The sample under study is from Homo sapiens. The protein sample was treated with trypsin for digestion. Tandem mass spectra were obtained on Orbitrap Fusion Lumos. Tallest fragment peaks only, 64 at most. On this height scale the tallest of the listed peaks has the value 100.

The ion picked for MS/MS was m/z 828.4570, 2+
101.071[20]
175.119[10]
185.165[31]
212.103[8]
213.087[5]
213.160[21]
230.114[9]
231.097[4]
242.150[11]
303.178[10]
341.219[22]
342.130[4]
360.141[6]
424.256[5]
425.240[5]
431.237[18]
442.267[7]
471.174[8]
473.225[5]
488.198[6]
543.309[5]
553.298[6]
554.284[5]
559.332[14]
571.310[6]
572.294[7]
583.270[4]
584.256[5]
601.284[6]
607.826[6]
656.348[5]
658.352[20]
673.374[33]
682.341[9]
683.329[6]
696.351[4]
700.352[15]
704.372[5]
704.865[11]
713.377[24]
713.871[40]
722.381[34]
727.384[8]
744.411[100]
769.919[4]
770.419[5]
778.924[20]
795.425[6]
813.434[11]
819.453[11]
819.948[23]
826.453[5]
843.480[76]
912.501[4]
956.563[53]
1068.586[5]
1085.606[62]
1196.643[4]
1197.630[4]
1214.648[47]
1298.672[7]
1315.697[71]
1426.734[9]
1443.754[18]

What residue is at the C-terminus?
R (arginine).

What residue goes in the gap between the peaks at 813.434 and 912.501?
Between the peaks lies a gap of 99.067, matching valine (V), for which the residue mass is 99.068.

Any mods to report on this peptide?
No modification to report.

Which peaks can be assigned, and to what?
744.411 → y6
843.480 → y7
1315.697 → y11
1085.606 → y9
956.563 → y8
1214.648 → y10
713.871 → y12-NH3^2
722.381 → y12^2
673.374 → y5
185.165 → a2
713.377 → y12-H2O^2
819.948 → prec-NH3^2
341.219 → b3
213.160 → b2
778.924 → y13^2
658.352 → y11^2
101.071 → imm Q
431.237 → y3
1443.754 → y12
700.352 → b6
559.332 → y4
813.434 → b7
819.453 → prec-H2O^2
242.150 → int. LQ
303.178 → y2
175.119 → y1
230.114 → int. QT
682.341 → b6-H2O
1426.734 → y12-NH3
212.103 → int. QT-H2O
727.384 → y6-NH3
442.267 → b4
1298.672 → y11-NH3
553.298 → b5-H2O
488.198 → int. QTEE
360.141 → int. TEE
607.826 → y10^2
683.329 → b6-NH3
571.310 → b5
795.425 → b7-H2O
826.453 → y7-NH3
543.309 → y9^2
473.225 → int. TEEL
554.284 → b5-NH3
1068.586 → y9-NH3
213.087 → int. TE-H2O
425.240 → b4-NH3
770.419 → y13-H2O^2 isotope
656.348 → y5-NH3
424.256 → b4-H2O
912.501 → b8
231.097 → int. TE
1197.630 → y10-NH3
342.130 → int. TEE-H2O
1196.643 → y10-H2O
769.919 → y13-H2O^2

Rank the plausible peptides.
VLQTEELVANKQQR
Confidence: 99%

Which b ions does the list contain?
b2, b3, b4, b5, b6, b7 and b8.